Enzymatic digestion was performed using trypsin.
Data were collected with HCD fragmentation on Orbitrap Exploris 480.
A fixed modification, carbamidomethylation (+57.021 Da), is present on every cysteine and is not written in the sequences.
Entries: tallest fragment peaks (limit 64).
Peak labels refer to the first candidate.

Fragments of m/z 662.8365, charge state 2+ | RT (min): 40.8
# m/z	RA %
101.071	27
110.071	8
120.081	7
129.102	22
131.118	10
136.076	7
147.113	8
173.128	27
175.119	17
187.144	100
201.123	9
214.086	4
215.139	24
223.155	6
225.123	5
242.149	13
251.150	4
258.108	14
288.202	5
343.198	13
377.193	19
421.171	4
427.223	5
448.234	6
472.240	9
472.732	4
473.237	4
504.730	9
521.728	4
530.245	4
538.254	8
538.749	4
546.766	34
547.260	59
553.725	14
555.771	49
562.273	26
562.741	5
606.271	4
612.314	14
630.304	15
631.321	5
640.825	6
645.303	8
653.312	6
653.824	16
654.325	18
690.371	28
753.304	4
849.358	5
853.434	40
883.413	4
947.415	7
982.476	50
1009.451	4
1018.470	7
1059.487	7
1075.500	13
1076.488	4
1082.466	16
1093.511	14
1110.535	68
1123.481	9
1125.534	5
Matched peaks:
y1: 175.119
y2: 288.202
y3: 448.234
y4: 562.273
y5: 690.371
y6: 853.434
y6++: 427.223
y7: 982.476
y8: 1110.535
y8++: 555.771
y9++: 612.314
b2: 215.139
b3: 343.198
b4: 472.240
y8-NH3: 1093.511
y8-H2O++: 546.766
y8-NH3++: 547.260
a2: 187.144
precursor-NH3++: 654.325
internal IQ: 242.149
internal QE: 258.108
internal QEY: 421.171
immonium Q: 101.071
immonium Y: 136.076
Top candidate: TIQEYKNCLR
Match confidence: 0.99
Other contenders: none found
Chemical formula: C56H93N17O18S
Calculated mass: 1323.6605 Da
Measured neutral mass: 1323.658 Da
Order taken from the database: none